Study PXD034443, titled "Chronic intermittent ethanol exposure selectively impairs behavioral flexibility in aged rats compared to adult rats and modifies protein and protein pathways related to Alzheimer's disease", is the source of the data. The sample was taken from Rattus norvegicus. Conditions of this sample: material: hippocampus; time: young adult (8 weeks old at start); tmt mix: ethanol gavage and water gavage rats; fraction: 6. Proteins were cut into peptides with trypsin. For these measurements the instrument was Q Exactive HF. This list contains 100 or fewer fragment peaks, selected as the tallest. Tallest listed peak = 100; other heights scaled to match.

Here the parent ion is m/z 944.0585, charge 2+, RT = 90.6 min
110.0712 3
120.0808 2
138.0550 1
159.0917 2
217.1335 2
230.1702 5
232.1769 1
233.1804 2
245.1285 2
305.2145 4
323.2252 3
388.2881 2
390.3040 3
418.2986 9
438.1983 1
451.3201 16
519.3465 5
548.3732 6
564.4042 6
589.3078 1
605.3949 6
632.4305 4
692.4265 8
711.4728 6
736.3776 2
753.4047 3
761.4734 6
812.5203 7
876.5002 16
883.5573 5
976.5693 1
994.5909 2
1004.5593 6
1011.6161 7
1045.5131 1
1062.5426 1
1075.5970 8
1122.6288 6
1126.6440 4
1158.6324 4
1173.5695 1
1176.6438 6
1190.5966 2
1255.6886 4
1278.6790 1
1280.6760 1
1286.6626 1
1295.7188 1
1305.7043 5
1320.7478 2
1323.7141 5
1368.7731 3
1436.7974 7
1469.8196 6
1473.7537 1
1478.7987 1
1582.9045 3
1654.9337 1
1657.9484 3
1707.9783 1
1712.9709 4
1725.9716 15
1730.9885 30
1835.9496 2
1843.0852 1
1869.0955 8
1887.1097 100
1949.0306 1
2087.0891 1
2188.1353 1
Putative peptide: (tmtpro)-LTLEDQATFIK(tmtpro)
Confidence: 0.99
Molecular formula: C74[13C]14H145N15[15N]4O25
Intensity explained: 64%
Backbone bonds with an ion: 10 of 10
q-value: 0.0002
Order taken from the database: none
Labelled peaks: 120.0808 -> Imm-F, 305.2145 -> tag ion, 390.3040 -> a1, 418.2986 -> b1, 451.3201 -> y1, 519.3465 -> b2, 564.4042 -> y2, 632.4305 -> b3, 711.4728 -> y3, 761.4734 -> b4, 812.5203 -> y4, 876.5002 -> b5, 883.5573 -> y5, 976.5693 -> a6, 994.5909 -> y6-NH3, 1004.5593 -> b6, 1011.6161 -> y6, 1075.5970 -> b7, 1126.6440 -> y7, 1158.6324 -> b8-H2O, 1176.6438 -> b8, 1255.6886 -> y8, 1295.7188 -> a9, 1305.7043 -> b9-H2O, 1323.7141 -> b9, 1368.7731 -> y9, 1436.7974 -> b10, 1469.8196 -> y10, 1887.1097 -> parent